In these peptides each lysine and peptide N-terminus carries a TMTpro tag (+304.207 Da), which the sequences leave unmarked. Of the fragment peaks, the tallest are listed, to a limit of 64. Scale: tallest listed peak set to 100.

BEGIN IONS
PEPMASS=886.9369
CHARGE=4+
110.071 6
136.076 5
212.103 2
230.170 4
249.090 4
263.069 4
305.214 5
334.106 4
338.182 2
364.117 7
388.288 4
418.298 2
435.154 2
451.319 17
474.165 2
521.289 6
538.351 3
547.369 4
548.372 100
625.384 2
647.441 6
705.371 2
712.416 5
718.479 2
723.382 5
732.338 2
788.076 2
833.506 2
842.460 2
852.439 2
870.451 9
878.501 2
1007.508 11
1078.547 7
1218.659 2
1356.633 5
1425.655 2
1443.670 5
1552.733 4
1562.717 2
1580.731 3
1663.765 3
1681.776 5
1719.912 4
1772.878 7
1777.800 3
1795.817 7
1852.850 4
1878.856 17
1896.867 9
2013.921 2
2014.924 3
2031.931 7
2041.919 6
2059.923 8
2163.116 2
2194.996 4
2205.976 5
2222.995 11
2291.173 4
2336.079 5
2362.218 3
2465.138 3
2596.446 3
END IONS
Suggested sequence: TDTTFHAYDSHTNTYYLQTM[Oxidation]DAVPK, 0.99
PTMs: oxidation on M20
Molecular formula: C145[13C]14H236N34[15N]4O51S
Calculated monoisotopic mass: 3543.7113 Da
Mass error: +2.0 ppm
Share of listed intensity explained: 81%
Backbone bonds with an ion: 19 of 24
Source protein: Solute carrier family 12, member 1 (Slc12a1, A2AQ50)
Position in protein: 78-102
Species: Mus musculus
Neutral mass: 3543.718 Da
Fragment matches:
* 451.32 = y1
* 548.37 = y2
* 647.44 = y3
* 718.48 = y4
* 833.51 = y5
* 521.29 = b2
* 723.38 = b4
* 870.45 = b5
* 1007.51 = b6
* 1078.55 = b7
* 1356.63 = b9
* 1443.67 = b10
* 1580.73 = b11
* 1681.78 = b12
* 1795.82 = b13
* 1896.87 = b14
* 2059.92 = b15
* 2223.00 = b16
* 2336.08 = b17
* 705.37 = b4-H2O
* 852.44 = b5-H2O
* 1425.66 = b10-H2O
* 1562.72 = b11-H2O
* 1663.77 = b12-H2O
* 1777.80 = b13-H2O
* 1878.86 = b14-H2O
* 2041.92 = b15-H2O
* 2205.98 = b16-NH3
* 842.46 = a5
* 1552.73 = a11
* 2031.93 = a15
* 2195.00 = a16
* 249.09 = int(TM[Oxidation])
* 263.07 = int(M[Oxidation]D)
* 334.11 = int(M[Oxidation]DA)
* 364.12 = int(TM[Oxidation]D)
* 435.15 = int(TM[Oxidation]DA)
* 110.07 = imm(H)
* 136.08 = imm(Y)
* 305.21 = whole tag

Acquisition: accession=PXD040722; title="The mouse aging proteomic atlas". Origin (species): Mus musculus. Sample details: strain: C57BL/6J; genotype: wild type; mixed in run: ages 6, 15, 24 and 30 months. Proteolysis was carried out with trypsin. Acquisition instrument: Orbitrap Fusion Lumos.